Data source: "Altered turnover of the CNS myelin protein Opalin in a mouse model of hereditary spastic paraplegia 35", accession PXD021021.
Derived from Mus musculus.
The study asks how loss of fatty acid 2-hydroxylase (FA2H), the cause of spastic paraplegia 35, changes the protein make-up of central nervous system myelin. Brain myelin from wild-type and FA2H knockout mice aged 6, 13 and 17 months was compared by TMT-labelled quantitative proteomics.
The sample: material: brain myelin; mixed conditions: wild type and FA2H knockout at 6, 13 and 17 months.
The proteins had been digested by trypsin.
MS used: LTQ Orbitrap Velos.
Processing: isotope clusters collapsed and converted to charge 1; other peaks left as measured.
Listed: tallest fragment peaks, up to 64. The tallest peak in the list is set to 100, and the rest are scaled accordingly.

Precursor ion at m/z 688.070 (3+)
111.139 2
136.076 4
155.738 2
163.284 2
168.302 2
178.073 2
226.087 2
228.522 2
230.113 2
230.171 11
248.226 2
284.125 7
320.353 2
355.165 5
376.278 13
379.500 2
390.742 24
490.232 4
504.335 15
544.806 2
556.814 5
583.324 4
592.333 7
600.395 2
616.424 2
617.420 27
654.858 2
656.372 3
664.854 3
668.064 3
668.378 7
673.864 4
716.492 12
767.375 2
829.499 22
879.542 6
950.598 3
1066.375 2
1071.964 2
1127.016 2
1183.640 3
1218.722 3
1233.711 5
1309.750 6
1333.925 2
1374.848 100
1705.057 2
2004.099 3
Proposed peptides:
  LK(tmt)ETQPGEAYVIQK(tmt) | 0.99
Elemental formula: C88[13C]8H158N20[15N]2O27; Share of listed intensity explained: 42%; Backbone bonds with an ion: 8 of 13; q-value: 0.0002; From protein: Microtubule-associated protein 1B (Map1b, P14873); Protein's organism: Mus musculus; Residues the ladder does not order: L1-E3, T4-Q5, P6-E8
Peak identities: [(376.28, "y1"), (504.34, "y2"), (617.42, "y3"), (716.49, "y4"), (950.60, "y6"), (1233.71, "y9"), (600.40, "b3"), (829.50, "b5"), (556.81, "b8++"), (592.33, "b9++"), (673.86, "b10++"), (583.32, "b9-H2O++"), (664.85, "b10-H2O++"), (284.13, "internal PGE"), (355.17, "internal PGEA"), (136.08, "immonium Y"), (230.17, "whole tag")]